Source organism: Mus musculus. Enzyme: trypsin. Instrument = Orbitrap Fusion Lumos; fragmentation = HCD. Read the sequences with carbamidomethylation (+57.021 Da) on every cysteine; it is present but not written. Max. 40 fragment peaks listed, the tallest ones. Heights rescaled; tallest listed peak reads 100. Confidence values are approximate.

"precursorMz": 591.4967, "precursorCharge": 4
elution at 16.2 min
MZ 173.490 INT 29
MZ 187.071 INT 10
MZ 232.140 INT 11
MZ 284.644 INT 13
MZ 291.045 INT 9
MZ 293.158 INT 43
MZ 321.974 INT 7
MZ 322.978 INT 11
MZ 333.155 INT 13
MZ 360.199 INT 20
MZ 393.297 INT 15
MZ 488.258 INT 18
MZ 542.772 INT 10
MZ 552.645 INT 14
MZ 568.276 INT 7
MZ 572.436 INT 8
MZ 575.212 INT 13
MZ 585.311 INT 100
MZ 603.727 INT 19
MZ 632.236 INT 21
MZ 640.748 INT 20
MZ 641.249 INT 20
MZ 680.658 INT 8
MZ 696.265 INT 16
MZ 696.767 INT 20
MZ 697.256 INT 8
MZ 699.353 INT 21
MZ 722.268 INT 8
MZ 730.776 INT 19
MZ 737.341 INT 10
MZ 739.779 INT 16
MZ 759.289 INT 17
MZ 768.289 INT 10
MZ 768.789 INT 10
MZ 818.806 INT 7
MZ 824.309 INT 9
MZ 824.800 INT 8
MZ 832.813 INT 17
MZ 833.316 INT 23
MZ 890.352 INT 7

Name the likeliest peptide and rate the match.
* GEGDHNHDTGEGGQSGENPQQGR (99%)

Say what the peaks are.
232.140: y2; 360.199: y3; 488.258: y4; 585.311: y5; 293.158: y5²⁺; 699.353: y6; 187.071: b2; 575.212: b11²⁺; 603.727: b12²⁺; 632.236: b13²⁺; 696.265: b14²⁺; 739.779: b15²⁺; 768.289: b16²⁺; 832.813: b17²⁺; 568.276: y5-NH3; 284.644: y5-NH3²⁺; 730.776: b15-H2O²⁺; 759.289: b16-H2O²⁺; 696.767: b14²⁺ M+1; 768.789: b16²⁺ M+1; 833.316: b17²⁺ M+1

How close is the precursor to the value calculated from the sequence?
That is an error of +0.9 ppm, since the calculated m/z is 591.4961.

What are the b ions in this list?
b2, b11, b12, b13, b14, b15, b16 and b17.

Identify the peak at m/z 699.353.
m/z 699.353 = y6; the last 6 residues (NPQQGR), charge 1+.